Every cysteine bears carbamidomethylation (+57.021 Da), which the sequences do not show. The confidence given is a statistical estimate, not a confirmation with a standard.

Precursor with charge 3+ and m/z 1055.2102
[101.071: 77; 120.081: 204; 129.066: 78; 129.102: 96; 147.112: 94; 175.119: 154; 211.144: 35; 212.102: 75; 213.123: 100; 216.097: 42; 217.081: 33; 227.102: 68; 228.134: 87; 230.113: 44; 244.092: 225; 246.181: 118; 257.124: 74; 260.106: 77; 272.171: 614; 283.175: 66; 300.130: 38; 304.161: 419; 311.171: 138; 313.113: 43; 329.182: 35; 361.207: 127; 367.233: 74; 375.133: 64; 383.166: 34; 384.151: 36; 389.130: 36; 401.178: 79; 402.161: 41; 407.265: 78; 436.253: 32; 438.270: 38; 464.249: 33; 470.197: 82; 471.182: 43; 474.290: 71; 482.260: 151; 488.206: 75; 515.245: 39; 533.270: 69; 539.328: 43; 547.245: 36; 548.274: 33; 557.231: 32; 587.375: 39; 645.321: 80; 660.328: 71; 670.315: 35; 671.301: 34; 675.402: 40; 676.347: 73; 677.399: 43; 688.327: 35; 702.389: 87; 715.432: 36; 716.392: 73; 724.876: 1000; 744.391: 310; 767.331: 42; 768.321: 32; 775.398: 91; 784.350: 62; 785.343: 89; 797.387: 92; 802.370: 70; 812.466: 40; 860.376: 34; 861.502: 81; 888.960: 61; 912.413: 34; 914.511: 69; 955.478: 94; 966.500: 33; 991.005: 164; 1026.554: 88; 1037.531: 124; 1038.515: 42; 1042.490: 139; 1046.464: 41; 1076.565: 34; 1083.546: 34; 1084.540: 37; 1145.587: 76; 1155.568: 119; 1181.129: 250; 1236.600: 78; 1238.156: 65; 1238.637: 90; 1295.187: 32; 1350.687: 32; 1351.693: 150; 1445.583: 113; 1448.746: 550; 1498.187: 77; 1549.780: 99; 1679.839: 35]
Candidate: GAGNTSSLNPLAVGFVQTPPVISSAHIQDER via the M+1 peak (prob. 90%)
Modifications: none
Calculated monoisotopic mass: 3161.6105 Da
Intensity explained: 57%
Bond coverage: 19 of 30
From protein: Chromodomain-helicase-DNA-binding protein 7 (CHD7, Q9P2D1)
Matched peaks: a2 = 101.07, imm F = 120.08, b2 = 129.07, y1 = 175.12, internal PL = 211.14, internal NP = 212.10, internal NT = 216.10, internal LN = 228.13, internal QT = 230.11, internal QD = 244.09, b4 = 300.13, y2 = 304.16, internal VQT-H2O = 311.17, internal VQT = 329.18, b5-H2O = 383.17, b5-NH3 = 384.15, b5 = 401.18, y3-NH3 = 402.16, internal PPVI = 407.27, internal LNPL = 438.27, b6-H2O = 470.20, b6-NH3 = 471.18, b6 = 488.21, y4 = 547.25, b7-H2O = 557.23, y5 = 660.33, b8-H2O = 670.32, b8-NH3 = 671.30, y12^2+ = 676.35, b8 = 688.33, y13^2+ = 724.88, y14^2+ = 775.40, b9-H2O = 784.35, b9-NH3 = 785.34, y6 = 797.39, b9 = 802.37, y16^2+ = 888.96, y18^2+ = 991.01, y9 = 1042.49, b12 = 1083.55, b12 iso1 = 1084.54, y10 = 1155.57, y22^2+ = 1181.13, y23^2+ = 1238.16, y12 = 1351.69, y13 = 1448.75, y14 = 1549.78

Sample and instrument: Source species: Homo sapiens. For digestion, trypsin was used. The peptide ions were fragmented by HCD.